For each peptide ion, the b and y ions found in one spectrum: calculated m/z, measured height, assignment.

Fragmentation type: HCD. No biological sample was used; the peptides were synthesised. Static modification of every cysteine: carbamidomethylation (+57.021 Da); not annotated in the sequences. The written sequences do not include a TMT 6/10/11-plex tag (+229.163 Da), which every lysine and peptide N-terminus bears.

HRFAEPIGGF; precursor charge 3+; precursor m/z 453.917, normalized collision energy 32
BEGIN PEAKS
484.269|1000 b6²⁺
166.086|700 y1
435.743|570 b5²⁺
569.322|550 b8²⁺
597.833|490 b9²⁺
540.811|270 b7²⁺
223.108|210 y2
870.478|170 b5
371.222|70 b4²⁺
280.129|40 y3
262.169|20 b2²⁺
END PEAKS

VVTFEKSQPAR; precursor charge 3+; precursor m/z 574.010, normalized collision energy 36
BEGIN PEAKS
175.119|1000 y1
689.411|800 b8²⁺
696.396|700 y10²⁺
773.456|500 b10²⁺
329.239|400 b1
458.282|300 y6²⁺
581.865|300 b6²⁺
646.862|300 y9²⁺
343.209|200 y3
428.307|200 b2
625.381|200 b7²⁺
676.423|200 b4
805.466|200 b5
558.299|100 y5
596.338|100 y8²⁺
737.937|100 b9²⁺
END PEAKS

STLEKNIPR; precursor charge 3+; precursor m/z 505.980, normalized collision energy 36
BEGIN PEAKS
566.342|1000 b6²⁺
622.884|428 b7²⁺
509.321|357 b5²⁺
175.119|286 y1
272.172|214 y2
428.782|214 y5²⁺
418.250|143 b2
531.334|143 b3
600.369|143 y8²⁺
660.377|143 b4
671.411|143 b8²⁺
317.202|71 b1
END PEAKS

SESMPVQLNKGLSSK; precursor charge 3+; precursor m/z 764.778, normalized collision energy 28
BEGIN PEAKS
815.009|1000 y11²⁺
664.317|696 b4
720.445|522 y5
786.945|478 b10²⁺
550.340|435 y3
446.245|391 b2
924.045|348 y13²⁺
533.277|304 b3
652.919|304 y8²⁺
716.948|304 y9²⁺
596.377|261 y7²⁺
317.202|217 b1
376.276|217 y1
463.308|217 y2
539.355|217 y6²⁺
860.439|217 b6
871.997|217 b12²⁺
880.529|174 y12²⁺
988.566|174 y14²⁺
663.424|130 y4
915.513|87 b13²⁺
959.029|87 b14²⁺
761.370|43 b5
1191.746|43 y7
1215.624|43 b9
END PEAKS

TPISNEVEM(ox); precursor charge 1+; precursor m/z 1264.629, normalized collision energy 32
BEGIN PEAKS
871.472|1000 b6
331.218|680 b1
970.541|590 b7
1099.583|510 b8
541.355|450 b3
628.387|290 b4
742.430|270 b5
934.419|140 y8
295.096|40 y2
166.053|20 y1
394.164|20 y3
428.271|20 b2
724.282|10 y6
END PEAKS

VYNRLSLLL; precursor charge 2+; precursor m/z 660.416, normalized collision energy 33
BEGIN PEAKS
594.869|1000 b8²⁺
538.327|410 b7²⁺
329.239|280 b1
245.186|210 y2
381.727|200 b4²⁺
991.594|170 y8
481.785|150 b6²⁺
438.269|60 b5²⁺
492.302|50 b2
132.102|40 y1
606.345|30 b3
1075.646|30 b7
714.487|20 y6
828.530|20 y7
762.446|10 b4
962.562|10 b6
END PEAKS

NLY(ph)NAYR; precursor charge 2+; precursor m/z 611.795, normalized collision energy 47
BEGIN PEAKS
175.119|1000 y1
344.213|720 b1
457.297|660 b2
814.370|240 b4
338.182|210 y2
700.327|170 b3
409.219|110 y3
523.262|70 y4
879.376|30 y6
766.292|20 y5
885.407|20 b5
END PEAKS

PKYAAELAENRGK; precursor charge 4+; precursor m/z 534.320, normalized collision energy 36
BEGIN PEAKS
352.224|1000 y4²⁺
559.834|650 b6²⁺
616.376|390 b7²⁺
376.276|350 y1
433.297|330 y2
716.416|310 b9²⁺
651.895|290 b8²⁺
508.806|270 y7²⁺
459.794|200 b4²⁺
608.846|200 y9²⁺
495.313|150 b5²⁺
644.365|130 y10²⁺
342.744|120 b2²⁺
424.276|120 b3²⁺
725.896|90 y11²⁺
573.327|80 y8²⁺
903.521|50 y6
567.994|40 b11³⁺
773.438|40 b10²⁺
295.203|30 y3²⁺
452.264|30 y6²⁺
587.002|20 b12³⁺
END PEAKS

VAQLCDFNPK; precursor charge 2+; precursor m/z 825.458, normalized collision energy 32
BEGIN PEAKS
473.328|1000 y2
916.476|480 b6
528.334|400 b3
1177.587|390 b8
329.239|380 b1
734.440|340 y4
400.276|270 b2
1321.677|230 y9
641.418|200 b4
1009.497|200 y6
376.276|190 y1
587.371|160 y3
1063.544|150 b7
1122.582|120 y7
849.467|80 y5
801.449|70 b5
1250.640|70 y8
1274.640|20 b9
END PEAKS

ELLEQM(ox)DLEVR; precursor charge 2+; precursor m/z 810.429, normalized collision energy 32
BEGIN PEAKS
516.314|1000 y4
274.187|940 y2
359.213|600 b1
714.424|540 b4
175.119|500 y1
472.297|460 b2
585.381|420 b3
842.482|390 b5
1104.544|190 b7
631.341|110 y5
1346.671|100 b9
1035.478|70 y8
1261.646|70 y10
906.435|60 y7
1148.562|60 y9
403.230|50 y3
1217.629|40 b8
1445.740|40 b10
989.518|30 b6
END PEAKS

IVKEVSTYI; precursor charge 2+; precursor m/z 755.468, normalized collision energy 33
BEGIN PEAKS
608.389|1000 b7²⁺
689.921|870 b8²⁺
557.865|600 b6²⁺
514.349|560 b5²⁺
464.815|440 b4²⁺
343.254|270 b1
1167.682|130 y8
442.323|120 b2
295.165|100 y2
1068.614|100 y7
928.623|50 b4
1027.692|50 b5
1114.724|40 b6
799.581|30 b3
1215.771|30 b7
396.213|10 y3
END PEAKS